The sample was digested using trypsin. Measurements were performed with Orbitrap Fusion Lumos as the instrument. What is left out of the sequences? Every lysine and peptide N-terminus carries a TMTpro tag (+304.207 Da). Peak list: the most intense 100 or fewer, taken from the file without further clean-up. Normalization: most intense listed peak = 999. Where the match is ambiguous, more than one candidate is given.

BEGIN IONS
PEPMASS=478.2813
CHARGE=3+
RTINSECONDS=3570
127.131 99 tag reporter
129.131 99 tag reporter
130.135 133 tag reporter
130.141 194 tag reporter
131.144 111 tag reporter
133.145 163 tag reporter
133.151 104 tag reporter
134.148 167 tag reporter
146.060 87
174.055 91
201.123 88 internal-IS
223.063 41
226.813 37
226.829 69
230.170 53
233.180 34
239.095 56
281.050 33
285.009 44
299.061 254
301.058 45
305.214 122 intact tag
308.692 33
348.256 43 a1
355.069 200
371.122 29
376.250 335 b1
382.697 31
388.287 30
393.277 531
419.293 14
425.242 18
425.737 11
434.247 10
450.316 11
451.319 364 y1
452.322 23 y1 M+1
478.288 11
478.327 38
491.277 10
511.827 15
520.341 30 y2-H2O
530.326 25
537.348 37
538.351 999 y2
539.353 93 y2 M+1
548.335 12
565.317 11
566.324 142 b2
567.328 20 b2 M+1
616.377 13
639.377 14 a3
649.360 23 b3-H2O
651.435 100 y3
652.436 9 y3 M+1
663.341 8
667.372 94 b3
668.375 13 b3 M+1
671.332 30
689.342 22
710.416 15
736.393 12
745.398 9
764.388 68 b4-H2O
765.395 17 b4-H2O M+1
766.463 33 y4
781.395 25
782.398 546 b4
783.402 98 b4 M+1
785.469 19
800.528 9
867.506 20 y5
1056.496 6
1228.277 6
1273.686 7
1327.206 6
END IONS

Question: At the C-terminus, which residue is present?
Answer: K, that is, lysine.

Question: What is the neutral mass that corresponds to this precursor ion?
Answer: It comes to 1431.822 Da, via (m/z − 1.00728) × 3.

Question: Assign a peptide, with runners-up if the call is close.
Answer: AW(+3.99)TDISK 0.90

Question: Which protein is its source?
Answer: Small ribosomal subunit protein bS1 (rpsA, Q6MP05), residues 128 to 134.